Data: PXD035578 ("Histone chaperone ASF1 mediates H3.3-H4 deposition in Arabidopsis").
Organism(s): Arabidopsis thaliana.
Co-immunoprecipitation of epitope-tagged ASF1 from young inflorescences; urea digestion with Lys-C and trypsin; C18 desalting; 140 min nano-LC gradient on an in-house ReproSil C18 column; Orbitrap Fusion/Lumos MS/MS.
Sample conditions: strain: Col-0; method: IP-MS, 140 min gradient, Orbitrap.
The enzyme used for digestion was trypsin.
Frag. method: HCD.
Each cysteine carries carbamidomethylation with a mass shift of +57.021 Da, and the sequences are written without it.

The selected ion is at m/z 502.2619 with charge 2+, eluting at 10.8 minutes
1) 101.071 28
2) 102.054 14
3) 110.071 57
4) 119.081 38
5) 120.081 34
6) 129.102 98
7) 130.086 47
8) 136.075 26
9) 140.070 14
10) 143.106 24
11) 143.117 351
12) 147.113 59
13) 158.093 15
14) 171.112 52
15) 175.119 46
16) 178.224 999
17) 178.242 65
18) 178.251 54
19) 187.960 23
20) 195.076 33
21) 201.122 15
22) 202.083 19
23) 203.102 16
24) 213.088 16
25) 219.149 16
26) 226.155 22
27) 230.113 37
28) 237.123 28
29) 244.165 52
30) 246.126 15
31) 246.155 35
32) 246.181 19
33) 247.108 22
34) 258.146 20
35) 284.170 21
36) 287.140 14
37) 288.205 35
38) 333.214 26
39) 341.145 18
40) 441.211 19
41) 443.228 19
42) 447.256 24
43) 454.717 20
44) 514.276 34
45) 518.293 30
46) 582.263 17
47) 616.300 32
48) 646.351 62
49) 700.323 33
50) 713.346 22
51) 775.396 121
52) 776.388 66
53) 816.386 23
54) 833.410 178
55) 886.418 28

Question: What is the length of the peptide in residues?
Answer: 11 residues long.

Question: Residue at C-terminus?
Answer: Lysine (K)

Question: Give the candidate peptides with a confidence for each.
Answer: GIGGSNANSVK
ID confidence: 0.99

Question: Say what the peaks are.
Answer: 147.113 = y1, 246.181 = y2, 333.214 = y3, 447.256 = y4, 518.293 = y5, 776.388 = y8, 833.410 = y9, 171.112 = b2, 129.102 = y1-H2O, 130.086 = y1-NH3, 816.386 = y9-NH3, 143.117 = a2, 202.083 = int GGS

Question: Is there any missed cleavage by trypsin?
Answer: There are none.

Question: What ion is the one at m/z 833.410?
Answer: That peak, m/z 833.410, is y9: the last 9 residues (GGSNANSVK), charge 1+.

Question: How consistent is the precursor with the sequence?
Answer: Calculated m/z 502.2620 implies an error of -0.2 ppm.

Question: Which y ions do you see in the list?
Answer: y1, y2, y3, y4, y5, y8 and y9.